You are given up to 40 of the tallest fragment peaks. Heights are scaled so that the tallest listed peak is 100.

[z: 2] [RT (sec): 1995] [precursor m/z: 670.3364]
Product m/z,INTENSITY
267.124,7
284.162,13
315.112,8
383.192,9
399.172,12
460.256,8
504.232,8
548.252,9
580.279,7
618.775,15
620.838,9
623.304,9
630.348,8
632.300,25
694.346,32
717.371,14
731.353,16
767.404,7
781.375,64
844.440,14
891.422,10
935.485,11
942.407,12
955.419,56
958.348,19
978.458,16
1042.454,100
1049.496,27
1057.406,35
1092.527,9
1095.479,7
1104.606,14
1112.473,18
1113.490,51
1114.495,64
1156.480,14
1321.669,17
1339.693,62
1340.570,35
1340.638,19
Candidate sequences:
  LLASC[Propionamide]SADM[Oxidation]TIK (confidence 99%)
Elemental formula: C55H98N14O20S2; Calculated mass: 1338.6523 Da; Mass error: +4.4 ppm; Explained intensity: 50%; From protein: Platelet-activating factor acetylhydrolase IB subunit beta (PAFAH1B1, P43034); Protein positions: 164-175
Annotated peaks: 1042.454 -> y9, 781.375 -> y7, 1114.495 -> y10 isotope, 955.419 -> y8, 1113.490 -> y10, 694.346 -> y6, 1049.496 -> y10-CH4SO, 978.458 -> y9-CH4SO, 891.422 -> y8-CH4SO, 623.304 -> y5, 630.348 -> y6-CH4SO, 1095.479 -> y10-H2O

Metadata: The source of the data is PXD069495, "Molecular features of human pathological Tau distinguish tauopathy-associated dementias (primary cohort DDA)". Biological source: Homo sapiens. Conditions of this sample: material: cerebral cortex; clinical group: Alzheimer disease; extract: sarkosyl-insoluble fraction. Cleavage enzyme: trypsin. Measured on timsTOF Pro.